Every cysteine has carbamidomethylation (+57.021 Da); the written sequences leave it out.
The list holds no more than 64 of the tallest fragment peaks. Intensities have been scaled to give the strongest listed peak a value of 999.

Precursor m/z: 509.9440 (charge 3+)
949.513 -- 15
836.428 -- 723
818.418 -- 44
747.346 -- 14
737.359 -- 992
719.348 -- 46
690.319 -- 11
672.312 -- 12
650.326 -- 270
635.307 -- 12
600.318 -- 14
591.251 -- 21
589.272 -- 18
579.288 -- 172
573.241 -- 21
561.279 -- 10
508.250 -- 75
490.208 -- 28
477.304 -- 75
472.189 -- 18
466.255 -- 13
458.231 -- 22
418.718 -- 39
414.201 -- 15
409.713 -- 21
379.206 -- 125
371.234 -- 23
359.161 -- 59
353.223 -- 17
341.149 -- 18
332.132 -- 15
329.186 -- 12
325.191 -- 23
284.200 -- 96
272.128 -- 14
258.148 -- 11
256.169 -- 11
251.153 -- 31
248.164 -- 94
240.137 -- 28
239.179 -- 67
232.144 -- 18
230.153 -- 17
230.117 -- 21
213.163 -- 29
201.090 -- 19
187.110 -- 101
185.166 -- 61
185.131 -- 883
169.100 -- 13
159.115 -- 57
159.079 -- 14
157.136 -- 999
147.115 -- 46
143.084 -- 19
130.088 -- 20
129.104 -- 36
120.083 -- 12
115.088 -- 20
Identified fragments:
248.164  y2+
147.115  y1+
129.104  y1-H2O+
115.088  a2+
130.088  y1-NH3+
143.084  b2+
230.153  y2-H2O+
600.318  y5+
256.169  b3+
Interpretation: AALALNCTISQHTK (0.90)
Mods: only the fixed ones | Elemental formula: C64H110N20O21S | Mass error: +14.8 ppm | Intensity explained: 5% | Bond coverage: 5 of 13 | Source protein: Aspartyl/glutamyl-tRNA(Asn/Gln) amidotransferase subunit B (gatB, A0AAW9JTS0) | Protein positions: 62-75 | Neutral mass: 1526.810 Da | Stretches of unproven order: A4-I9, S10-H12
Probable second peptide in the scan: ALVSAAEMTK, charge 2, m/z 510.78; its peaks: b2+ 185.131, b3+ 284.200, b4+ 371.234, y3+ 379.206, y4+ 508.250, y5+ 579.288, y6+ 650.326, y7+ 737.359, y8+ 836.428, y9+ 949.513

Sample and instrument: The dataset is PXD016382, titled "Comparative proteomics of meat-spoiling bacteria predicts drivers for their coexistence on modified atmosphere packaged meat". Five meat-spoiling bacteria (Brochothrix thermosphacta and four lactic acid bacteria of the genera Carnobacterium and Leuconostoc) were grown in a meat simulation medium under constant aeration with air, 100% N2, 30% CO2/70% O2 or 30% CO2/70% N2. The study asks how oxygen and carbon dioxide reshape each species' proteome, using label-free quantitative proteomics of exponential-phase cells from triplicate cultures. Sample conditions: material: bacterial cells; medium: meat simulation medium; time: exponential growth phase. Proteins were cut into peptides with trypsin. Fragmentation: HCD; instrument: Q Exactive HF-X.